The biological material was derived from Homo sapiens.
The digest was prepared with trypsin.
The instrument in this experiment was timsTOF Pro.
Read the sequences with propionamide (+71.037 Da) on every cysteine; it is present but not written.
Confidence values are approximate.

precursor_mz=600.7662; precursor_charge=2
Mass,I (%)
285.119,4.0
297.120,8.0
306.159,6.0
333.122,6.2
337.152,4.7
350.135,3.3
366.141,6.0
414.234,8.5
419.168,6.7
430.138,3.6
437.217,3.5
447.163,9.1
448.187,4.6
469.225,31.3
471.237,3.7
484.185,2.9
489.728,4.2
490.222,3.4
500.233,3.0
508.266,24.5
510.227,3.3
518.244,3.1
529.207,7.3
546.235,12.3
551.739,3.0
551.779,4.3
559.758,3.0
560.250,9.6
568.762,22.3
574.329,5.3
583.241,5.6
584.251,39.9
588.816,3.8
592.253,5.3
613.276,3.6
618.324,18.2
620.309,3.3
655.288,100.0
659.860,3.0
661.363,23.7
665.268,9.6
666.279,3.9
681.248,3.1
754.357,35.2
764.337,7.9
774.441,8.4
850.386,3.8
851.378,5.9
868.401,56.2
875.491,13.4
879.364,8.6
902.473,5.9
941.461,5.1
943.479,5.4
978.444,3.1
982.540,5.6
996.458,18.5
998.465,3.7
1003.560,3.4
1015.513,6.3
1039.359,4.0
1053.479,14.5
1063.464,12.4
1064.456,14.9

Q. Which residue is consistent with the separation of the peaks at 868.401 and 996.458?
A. The interval measures 128.057 and matches glutamine (Q), residue mass 128.059.

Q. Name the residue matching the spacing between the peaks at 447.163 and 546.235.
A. The residue mass of valine (V) is 99.068, which matches the gap of 99.072.

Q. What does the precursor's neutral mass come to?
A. First m/z − 1.00728, then × 2: 1199.518 Da.

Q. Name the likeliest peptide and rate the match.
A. M[+15.9949]GQNVADYMR (99%)

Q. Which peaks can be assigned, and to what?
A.
- 306.159: y2+
- 469.225: y3+
- 584.251: y4+
- 655.288: y5+
- 754.357: y6+
- 868.401: y7+
- 996.458: y8+
- 1053.479: y9+
- 333.122: b3+
- 447.163: b4+
- 546.235: b5+
- 850.386: y7-H2O+
- 851.378: y7-NH3+
- 978.444: y8-H2O+
- 489.728: y8-H2O++
- 490.222: y8-NH3++
- 518.244: y9-H2O++
- 430.138: b4-NH3+
- 529.207: b5-NH3+
- 419.168: a4+
- 568.762: parent-CH4SO++
- 592.253: parent-NH3++
- 350.135: internal ADY

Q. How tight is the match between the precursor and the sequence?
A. That is an error of +9.6 ppm, since the calculated m/z is 600.7604.

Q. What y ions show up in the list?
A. y2, y3, y4, y5, y6, y7, y8 and y9.

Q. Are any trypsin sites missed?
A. Zero.

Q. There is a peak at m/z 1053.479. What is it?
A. What appears at m/z 1053.479 is y9+, namely the last 9 residues (GQNVADYMR), charge 1+.